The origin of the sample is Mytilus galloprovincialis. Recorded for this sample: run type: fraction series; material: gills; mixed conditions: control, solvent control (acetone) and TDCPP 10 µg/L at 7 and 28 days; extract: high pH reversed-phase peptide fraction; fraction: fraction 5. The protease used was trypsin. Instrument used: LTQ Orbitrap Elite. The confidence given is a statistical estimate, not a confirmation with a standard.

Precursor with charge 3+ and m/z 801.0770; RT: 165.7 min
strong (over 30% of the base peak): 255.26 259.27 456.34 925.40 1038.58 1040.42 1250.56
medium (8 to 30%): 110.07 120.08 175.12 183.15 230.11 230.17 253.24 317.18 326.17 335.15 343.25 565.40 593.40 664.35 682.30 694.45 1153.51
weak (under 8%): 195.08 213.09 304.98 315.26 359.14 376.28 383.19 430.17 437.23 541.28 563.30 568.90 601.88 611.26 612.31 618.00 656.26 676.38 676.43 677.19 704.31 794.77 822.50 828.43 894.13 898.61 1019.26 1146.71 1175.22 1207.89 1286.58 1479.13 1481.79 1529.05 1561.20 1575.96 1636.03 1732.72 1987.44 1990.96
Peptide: [+229.1629]-LLHTQTDIPIDGWAFEC[+57.0215]R [almost certain]
Mods: a TMT 6/10/11-plex tag on the N-terminus and carbamidomethylation on C17 | Formula: C105[13C]4H166N27[15N]O31S | Calculated mass: 2400.2099 Da | Bonds covered: 14 of 17 | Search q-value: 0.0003 | Protein match: Propionyl-CoA carboxylase alpha chain, mitochondrial (MGAL_10B025747, A0A8B6EHM7) | Taxon: Mytilus galloprovincialis
Peak annotations:
y1: 175.12
y2: 335.15
y4: 611.26
y5: 682.30
y7: 925.40
y8: 1040.42
y9: 1153.51
y10: 1250.56
b1: 343.25
b2: 456.34
b3: 593.40
b4: 694.45
b5: 822.50
b7: 1038.58
b4-H2O: 676.43
a1: 315.26
a3: 565.40
internal-TQ: 230.11
internal-DIP: 326.17
internal-DGW: 359.14
internal-PIDG: 383.19
internal-DGWA: 430.17
imm. H: 110.07
imm. F: 120.08
tag ion: 230.17